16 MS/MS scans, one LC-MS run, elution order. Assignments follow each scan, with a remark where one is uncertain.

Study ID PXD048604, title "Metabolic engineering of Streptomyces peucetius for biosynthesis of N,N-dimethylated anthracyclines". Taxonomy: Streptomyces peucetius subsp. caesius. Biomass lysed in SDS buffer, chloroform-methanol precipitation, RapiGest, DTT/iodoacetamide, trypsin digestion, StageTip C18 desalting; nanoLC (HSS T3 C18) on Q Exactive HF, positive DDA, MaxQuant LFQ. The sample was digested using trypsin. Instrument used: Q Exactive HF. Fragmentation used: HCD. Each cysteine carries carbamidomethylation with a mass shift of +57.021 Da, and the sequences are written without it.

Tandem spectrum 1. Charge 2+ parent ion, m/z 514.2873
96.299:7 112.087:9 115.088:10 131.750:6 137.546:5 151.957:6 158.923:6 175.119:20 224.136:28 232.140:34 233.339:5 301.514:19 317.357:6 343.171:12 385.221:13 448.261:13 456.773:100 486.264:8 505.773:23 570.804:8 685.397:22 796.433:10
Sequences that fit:
#1 DARPKVEGR [75%]
Fragment annotation: {"456.773": "y_8++", "232.140": "y_2", "505.773": "p-NH3++", "685.397": "y_6", "175.119": "y_1", "448.261": "y_8-NH3++", "343.171": "b_3", "796.433": "b_7", "112.087": "R-NH3 immonium"}

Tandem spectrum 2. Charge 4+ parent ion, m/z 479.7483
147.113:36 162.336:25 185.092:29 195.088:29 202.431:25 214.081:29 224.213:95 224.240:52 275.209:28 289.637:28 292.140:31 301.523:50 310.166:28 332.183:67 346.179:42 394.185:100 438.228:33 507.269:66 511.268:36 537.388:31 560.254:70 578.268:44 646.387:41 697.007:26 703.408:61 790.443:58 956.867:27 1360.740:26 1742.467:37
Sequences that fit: no peptide assigned

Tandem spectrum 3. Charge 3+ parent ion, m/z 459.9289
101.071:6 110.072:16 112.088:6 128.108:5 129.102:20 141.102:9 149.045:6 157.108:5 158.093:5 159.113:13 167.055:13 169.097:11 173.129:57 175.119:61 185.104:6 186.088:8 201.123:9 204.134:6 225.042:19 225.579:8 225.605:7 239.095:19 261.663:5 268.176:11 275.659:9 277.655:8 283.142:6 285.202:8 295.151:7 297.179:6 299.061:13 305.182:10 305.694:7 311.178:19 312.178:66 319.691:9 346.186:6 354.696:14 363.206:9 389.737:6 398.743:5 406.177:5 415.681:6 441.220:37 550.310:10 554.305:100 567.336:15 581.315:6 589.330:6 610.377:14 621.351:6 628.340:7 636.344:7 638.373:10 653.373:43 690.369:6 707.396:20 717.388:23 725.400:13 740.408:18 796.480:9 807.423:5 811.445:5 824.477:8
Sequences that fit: unassigned

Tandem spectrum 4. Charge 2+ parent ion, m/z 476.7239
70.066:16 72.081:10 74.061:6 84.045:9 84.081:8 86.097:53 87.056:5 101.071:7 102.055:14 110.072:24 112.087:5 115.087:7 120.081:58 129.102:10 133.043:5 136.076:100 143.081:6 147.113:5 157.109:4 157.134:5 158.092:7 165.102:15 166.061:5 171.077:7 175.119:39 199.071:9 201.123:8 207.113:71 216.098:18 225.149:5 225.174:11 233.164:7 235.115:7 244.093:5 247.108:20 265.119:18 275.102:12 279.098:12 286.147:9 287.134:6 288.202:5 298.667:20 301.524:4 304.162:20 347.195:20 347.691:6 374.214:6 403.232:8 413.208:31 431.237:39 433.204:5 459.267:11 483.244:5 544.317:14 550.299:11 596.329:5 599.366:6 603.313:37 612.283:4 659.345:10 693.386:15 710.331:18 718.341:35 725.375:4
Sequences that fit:
#1 AYDGLEER [85%]
Calculated mass: 951.4298 Da | Mass error: +3.6 ppm
Fragment annotation: {"136.076": "Y immonium", "207.113": "a_2", "86.097": "L/I immonium", "175.119": "y_1", "603.313": "y_5", "718.341": "y_6", "304.162": "y_2", "102.055": "E immonium", "286.147": "y_2-H2O", "84.045": "E-H2O immonium", "158.092": "y_1-NH3", "287.134": "y_2-NH3", "433.204": "y_3", "112.087": "R-NH3 immonium", "157.109": "y_1-H2O"}

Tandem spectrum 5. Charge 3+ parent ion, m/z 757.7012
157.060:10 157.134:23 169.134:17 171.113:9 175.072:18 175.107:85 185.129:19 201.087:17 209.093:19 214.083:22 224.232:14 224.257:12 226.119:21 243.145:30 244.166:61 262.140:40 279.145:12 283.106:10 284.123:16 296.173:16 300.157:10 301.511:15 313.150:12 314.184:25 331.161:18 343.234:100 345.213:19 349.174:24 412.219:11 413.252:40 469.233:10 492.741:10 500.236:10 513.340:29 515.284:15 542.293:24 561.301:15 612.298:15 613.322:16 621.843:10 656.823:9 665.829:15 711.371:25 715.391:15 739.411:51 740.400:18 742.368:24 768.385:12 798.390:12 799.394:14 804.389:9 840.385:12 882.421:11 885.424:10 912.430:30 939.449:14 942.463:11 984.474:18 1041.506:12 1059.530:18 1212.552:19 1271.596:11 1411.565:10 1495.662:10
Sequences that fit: unassigned

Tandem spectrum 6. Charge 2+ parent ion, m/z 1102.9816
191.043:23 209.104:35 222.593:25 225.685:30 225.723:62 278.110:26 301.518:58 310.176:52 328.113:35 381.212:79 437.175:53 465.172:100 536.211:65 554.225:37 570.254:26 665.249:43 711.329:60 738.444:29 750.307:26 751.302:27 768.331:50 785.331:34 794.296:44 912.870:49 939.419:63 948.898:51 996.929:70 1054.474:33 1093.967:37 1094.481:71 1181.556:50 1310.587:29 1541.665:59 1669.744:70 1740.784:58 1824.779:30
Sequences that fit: not identified

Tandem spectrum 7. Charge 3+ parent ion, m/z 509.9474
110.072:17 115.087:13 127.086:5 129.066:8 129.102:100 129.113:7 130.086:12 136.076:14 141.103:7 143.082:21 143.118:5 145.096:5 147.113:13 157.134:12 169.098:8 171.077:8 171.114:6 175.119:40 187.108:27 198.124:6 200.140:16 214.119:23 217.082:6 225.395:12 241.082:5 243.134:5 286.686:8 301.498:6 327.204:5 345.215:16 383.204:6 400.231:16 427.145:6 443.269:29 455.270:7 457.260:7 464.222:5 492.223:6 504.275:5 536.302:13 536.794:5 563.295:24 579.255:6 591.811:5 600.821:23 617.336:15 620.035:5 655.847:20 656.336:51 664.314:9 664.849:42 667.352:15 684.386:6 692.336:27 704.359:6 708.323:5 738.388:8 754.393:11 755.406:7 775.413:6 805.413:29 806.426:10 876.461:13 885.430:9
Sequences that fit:
#1 AKQEADIAEAVARR [90%]
Calculated mass: 1526.8165 Da | Mass error: +2.5 ppm
Fragment annotation: {"656.336": "y_12-NH3++", "664.849": "y_12++", "175.119": "y_1", "443.269": "y_8++", "600.821": "y_11++", "655.847": "y_12-H2O++", "200.140": "b_2", "536.302": "y_10++", "738.388": "b_7-H2O", "286.686": "y_5++", "129.113": "R immonium", "684.386": "y_6-NH3", "591.811": "y_11-H2O++", "504.275": "p-NH3+++"}

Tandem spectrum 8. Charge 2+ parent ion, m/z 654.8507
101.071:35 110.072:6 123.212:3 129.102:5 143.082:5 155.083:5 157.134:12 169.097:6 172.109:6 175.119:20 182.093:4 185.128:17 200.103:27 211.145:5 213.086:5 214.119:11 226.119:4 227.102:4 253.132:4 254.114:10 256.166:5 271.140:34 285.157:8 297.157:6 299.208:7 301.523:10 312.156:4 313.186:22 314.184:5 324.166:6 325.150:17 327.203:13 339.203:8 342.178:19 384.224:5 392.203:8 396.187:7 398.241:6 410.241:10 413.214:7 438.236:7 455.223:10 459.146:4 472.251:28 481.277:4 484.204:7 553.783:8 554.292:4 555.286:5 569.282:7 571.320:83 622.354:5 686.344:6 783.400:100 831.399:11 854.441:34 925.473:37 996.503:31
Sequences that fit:
#1 AAAGLPPASPETAR [85%]
Calculated mass: 1307.6834 Da | Mass error: +2.7 ppm
Fragment annotation: {"925.473": "y_9", "271.140": "b_4", "175.119": "y_1", "214.119": "b_3", "555.286": "y_5-H2O", "143.082": "b_2", "384.224": "b_5", "481.277": "b_6", "253.132": "b_4-H2O"}

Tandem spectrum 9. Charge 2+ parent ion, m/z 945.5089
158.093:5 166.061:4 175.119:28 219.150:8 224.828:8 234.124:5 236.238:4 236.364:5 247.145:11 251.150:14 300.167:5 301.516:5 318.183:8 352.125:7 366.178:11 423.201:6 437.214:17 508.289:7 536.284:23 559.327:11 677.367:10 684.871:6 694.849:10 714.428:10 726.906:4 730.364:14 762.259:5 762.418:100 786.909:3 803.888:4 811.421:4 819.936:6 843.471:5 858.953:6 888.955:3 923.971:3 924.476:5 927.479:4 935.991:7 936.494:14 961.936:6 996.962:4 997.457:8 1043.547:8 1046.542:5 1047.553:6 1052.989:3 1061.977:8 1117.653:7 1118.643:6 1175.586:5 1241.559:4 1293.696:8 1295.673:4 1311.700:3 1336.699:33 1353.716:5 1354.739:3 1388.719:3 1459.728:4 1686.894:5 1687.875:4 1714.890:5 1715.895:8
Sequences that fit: no peptide assigned
Some peaks fit a peptide that may have been co-isolated: LHDAVPGRAEEAAAAIAAR, charge 2, m/z 945.00; its peaks: y_1 175.119, b_2 251.150, b_3 366.178, b_4 437.214, b_5 536.284, y_8 714.428, y_9 843.471, y_11 1043.547, b_10 1046.542, b_11 1175.586, y_14 1353.716, b_15 1459.728, b_18 1714.890

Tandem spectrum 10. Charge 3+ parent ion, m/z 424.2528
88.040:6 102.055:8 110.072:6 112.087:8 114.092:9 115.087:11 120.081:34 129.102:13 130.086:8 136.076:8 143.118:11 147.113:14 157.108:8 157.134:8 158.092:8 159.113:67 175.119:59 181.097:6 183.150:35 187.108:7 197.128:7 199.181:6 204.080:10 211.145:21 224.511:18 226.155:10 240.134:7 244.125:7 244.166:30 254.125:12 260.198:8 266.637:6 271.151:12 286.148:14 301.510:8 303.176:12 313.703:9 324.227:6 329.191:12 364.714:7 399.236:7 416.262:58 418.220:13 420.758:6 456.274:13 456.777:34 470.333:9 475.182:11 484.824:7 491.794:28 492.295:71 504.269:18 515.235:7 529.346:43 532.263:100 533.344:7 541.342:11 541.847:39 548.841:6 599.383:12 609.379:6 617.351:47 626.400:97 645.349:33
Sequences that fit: no confident match

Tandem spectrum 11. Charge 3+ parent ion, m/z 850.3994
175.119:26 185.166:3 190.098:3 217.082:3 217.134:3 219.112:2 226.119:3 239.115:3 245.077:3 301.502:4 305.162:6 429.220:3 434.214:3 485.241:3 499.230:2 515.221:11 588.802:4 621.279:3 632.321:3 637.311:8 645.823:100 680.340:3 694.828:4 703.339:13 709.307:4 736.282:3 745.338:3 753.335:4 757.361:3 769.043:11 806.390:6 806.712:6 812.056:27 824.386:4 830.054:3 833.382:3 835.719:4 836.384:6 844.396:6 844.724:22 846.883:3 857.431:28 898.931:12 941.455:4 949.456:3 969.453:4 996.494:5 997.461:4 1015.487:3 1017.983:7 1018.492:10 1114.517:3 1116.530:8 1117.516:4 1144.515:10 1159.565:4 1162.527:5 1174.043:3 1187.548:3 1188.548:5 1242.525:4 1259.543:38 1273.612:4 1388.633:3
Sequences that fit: no confident match

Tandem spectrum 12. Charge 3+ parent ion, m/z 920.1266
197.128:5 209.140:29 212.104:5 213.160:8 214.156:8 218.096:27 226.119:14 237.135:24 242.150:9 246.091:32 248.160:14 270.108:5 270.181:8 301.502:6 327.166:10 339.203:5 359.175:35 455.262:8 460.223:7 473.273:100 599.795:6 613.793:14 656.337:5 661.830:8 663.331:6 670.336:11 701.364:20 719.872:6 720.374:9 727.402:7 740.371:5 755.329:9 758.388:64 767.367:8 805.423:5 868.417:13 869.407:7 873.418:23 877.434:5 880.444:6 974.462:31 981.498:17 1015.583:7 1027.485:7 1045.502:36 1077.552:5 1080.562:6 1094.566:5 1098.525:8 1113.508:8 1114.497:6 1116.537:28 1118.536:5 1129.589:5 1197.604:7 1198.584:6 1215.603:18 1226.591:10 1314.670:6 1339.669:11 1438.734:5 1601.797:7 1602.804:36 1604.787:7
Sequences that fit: unknown

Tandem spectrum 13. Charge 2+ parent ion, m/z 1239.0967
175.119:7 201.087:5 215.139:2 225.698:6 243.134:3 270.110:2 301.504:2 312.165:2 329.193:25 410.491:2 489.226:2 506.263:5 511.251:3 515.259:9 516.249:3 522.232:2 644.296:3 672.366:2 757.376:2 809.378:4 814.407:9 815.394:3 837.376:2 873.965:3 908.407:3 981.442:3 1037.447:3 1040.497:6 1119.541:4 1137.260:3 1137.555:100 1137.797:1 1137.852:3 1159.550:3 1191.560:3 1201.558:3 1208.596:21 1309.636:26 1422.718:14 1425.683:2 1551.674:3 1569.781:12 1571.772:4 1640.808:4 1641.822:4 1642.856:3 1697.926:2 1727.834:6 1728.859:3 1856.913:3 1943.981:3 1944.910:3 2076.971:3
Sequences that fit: no peptide assigned

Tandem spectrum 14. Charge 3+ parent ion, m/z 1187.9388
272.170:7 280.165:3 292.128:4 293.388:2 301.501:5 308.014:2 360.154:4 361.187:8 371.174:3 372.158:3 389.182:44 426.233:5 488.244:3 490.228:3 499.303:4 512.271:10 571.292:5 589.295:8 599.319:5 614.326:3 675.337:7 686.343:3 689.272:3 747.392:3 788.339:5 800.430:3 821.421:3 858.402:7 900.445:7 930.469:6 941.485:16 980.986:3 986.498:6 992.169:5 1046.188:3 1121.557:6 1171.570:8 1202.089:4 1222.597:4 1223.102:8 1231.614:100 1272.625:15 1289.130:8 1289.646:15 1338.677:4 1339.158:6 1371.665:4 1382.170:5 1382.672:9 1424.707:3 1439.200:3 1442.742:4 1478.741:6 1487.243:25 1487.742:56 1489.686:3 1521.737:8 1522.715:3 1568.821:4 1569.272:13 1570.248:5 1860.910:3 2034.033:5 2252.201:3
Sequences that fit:
#1 VTPQYPLSVDPGAYIAHQGNLRQDFQSGVTFR [90%]
Calculated mass: 3560.7801 Da | Mass error: +4.1 ppm
Fragment annotation: {"1231.614": "y_22++", "1487.742": "y_27++ iso1", "389.182": "internal PQY", "1487.243": "y_27++", "941.485": "y_8", "512.271": "internal PLSVD", "1382.672": "y_25++ iso1", "1223.102": "y_22-NH3++", "589.295": "b_5", "1289.130": "y_23++", "1478.741": "y_27-NH3++", "599.319": "internal PQYPL", "1382.170": "y_25++", "426.233": "b_4", "292.128": "internal GAY", "980.986": "y_17++", "280.165": "b_3-H2O", "686.343": "b_6", "490.228": "internal TPQY"}

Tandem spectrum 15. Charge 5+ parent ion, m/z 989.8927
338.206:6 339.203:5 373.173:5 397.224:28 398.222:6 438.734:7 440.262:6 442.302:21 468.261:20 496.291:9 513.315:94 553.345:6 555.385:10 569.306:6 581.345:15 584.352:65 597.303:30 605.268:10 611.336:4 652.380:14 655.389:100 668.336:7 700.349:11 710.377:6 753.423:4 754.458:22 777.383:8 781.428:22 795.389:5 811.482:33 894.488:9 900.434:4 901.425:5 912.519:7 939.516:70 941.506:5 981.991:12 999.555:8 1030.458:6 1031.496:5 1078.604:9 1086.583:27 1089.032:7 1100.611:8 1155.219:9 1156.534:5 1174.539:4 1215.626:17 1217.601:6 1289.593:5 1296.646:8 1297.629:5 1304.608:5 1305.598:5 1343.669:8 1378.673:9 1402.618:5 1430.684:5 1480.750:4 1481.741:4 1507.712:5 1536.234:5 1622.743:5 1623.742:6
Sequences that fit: unidentified

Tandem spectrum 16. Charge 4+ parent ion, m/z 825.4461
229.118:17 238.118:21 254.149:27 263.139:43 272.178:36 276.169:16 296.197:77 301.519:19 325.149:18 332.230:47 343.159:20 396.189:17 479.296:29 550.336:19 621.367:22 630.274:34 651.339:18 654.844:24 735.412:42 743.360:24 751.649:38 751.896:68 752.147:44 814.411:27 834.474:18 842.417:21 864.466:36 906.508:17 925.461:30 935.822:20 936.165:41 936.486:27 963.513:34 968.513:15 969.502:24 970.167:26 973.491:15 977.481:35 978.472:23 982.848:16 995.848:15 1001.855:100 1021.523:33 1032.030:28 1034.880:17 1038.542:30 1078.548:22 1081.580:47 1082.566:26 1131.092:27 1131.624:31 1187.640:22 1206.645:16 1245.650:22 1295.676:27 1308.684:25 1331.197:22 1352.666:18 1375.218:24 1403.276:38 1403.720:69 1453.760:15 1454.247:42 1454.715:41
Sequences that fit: no confident match